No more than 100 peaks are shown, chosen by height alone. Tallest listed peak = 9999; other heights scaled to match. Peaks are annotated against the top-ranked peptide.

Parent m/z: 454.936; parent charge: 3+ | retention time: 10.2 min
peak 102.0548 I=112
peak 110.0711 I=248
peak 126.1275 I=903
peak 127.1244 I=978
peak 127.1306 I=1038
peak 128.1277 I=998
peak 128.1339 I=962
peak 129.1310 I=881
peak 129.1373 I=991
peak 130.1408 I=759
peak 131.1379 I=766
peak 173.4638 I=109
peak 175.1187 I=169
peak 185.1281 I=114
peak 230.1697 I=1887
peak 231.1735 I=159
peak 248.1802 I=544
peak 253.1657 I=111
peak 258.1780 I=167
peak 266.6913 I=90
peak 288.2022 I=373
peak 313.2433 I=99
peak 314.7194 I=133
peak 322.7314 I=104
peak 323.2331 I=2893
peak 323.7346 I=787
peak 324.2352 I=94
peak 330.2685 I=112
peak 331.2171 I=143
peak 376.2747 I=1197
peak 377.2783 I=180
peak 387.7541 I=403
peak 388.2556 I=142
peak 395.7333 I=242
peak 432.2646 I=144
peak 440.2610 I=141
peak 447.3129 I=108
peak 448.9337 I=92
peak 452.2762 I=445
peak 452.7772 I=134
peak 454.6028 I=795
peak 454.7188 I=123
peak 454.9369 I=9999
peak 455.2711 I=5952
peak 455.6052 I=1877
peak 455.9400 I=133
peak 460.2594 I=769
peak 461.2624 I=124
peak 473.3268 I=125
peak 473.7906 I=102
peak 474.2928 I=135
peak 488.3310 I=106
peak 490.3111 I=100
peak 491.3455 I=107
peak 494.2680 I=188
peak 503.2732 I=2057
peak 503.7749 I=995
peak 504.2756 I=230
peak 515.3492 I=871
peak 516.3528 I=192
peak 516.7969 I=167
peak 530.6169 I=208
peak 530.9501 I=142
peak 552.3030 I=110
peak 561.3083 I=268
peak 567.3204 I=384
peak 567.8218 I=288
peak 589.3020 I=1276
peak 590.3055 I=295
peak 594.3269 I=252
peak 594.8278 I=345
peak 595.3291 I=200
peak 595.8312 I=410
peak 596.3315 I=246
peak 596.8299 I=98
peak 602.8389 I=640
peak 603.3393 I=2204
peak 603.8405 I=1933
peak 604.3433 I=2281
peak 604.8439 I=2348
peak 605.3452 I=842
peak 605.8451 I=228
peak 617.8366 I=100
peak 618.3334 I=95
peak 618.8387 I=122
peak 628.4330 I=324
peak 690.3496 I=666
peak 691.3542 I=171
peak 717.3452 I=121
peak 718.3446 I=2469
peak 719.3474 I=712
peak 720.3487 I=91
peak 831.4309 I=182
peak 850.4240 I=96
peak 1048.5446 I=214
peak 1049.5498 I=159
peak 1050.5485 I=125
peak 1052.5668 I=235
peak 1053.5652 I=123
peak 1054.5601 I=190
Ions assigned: y1 376.2747, y2 2+ 266.6913, y3 2+ 323.2331, y4 2+ 387.7541, y5 2+ 452.2762, y6 2+ 516.7969, b1 331.2171, b2 460.2594, b3 589.3020, b4 718.3446, b5 831.4309, b6 2+ 494.2680, y2-NH3 515.3492, y2-NH3 2+ 258.1780, y3-NH3 628.4330, y3-NH3 2+ 314.7194, a2 432.2646, a3 561.3083, a4 690.3496, parent-H2O 3+ 448.9337, parent 3+ 454.9369, imm. E 102.0548, tag ion 230.1697, tag reporter 126.1275, tag reporter 127.1244, tag reporter 127.1306, tag reporter 128.1277, tag reporter 128.1339, tag reporter 129.1310, tag reporter 129.1373, tag reporter 130.1408, tag reporter 131.1379, tag ion M+1 231.1735, y3 2+ M+1 323.7346, y3 2+ M+2 324.2352, y1 M+1 377.2783, y4 2+ M+1 388.2556, y5 2+ M+1 452.7772, parent 3+ M+1 455.2711, parent 3+ M+2 455.6052, parent 3+ M+3 455.9400, b2 M+1 461.2624, y2-NH3 M+1 516.3528, b3 M+1 590.3055, a4 M+1 691.3542, b4 M+1 719.3474, b4 M+2 720.3487
Potential peptides:
* (tmt)-TEEEIRK(tmt) [good, 90%]
Chemical formula: C53[13C]8H105N13[15N]2O19
Share of listed intensity explained: 67%
Cleavages seen: 6 of 6
Observed mass: 1361.786 Da
Residues whose order the peaks leave open: none

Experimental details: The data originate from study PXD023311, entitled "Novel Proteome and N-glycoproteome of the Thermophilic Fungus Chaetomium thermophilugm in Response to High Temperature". Sample species: Thermochaetoides thermophila. Conditions of this sample: strain: CGMCC 3.17990; material: mycelium; medium: CCM medium; time: 3 days growth; temperature: 30, 50 and 55 °C mixed in one TMT set; fraction: 6. Digestion was done with trypsin. MS2 spectra: HCD, acquired on Q Exactive Plus.